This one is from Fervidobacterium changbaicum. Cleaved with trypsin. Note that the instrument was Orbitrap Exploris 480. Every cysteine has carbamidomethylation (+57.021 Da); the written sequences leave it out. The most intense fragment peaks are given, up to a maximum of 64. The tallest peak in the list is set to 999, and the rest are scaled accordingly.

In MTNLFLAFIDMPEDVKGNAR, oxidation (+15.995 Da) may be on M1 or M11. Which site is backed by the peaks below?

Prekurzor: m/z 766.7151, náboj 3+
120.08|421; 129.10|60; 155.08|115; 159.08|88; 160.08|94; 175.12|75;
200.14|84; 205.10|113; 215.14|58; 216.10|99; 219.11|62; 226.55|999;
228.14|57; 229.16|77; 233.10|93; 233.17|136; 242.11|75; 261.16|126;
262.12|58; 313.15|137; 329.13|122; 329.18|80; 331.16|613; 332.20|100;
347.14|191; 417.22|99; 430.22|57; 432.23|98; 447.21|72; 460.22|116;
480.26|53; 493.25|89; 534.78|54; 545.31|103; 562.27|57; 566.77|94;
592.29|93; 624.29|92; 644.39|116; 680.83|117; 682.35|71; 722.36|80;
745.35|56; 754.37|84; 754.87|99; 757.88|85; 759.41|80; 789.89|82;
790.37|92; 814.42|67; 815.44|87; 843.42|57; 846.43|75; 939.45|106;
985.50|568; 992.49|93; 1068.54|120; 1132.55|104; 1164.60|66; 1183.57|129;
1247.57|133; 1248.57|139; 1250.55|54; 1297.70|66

With the modification on M11 there is a fit to b3 at 347.14, y12++ at 680.83 and y11 at 1247.57; with it on M1 there is not. M11 is the site: MTNLFLAFIDM[Oxidation]PEDVKGNAR.

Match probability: 99%
Fragment assignments: Imm-F = 120.08; y1 = 175.12; a2 = 205.10; b2 = 233.10; b3-H2O = 329.13; internal TNL = 329.18; internal FLA = 332.20; b3 = 347.14; y4 = 417.22; a4 = 432.23; b4 = 460.22; y9++ = 493.25; y10-CH4SO++ = 534.78; y5 = 545.31; y10++ = 566.77; y11-CH4SO++ = 592.29; y11++ = 624.29; y6 = 644.39; y12++ = 680.83; y13-CH4SO++ = 722.36; y13-H2O++ = 745.35; y13++ = 754.37; y13++ 13C = 754.87; y14-CH4SO++ = 757.88; y7 = 759.41; y14++ = 789.89; y15-CH4SO++ = 814.42; y15++ = 846.43; y9 = 985.50; y10-CH4SO = 1068.54; y10 = 1132.55; y11-CH4SO = 1183.57; y11 = 1247.57; y11 13C = 1248.57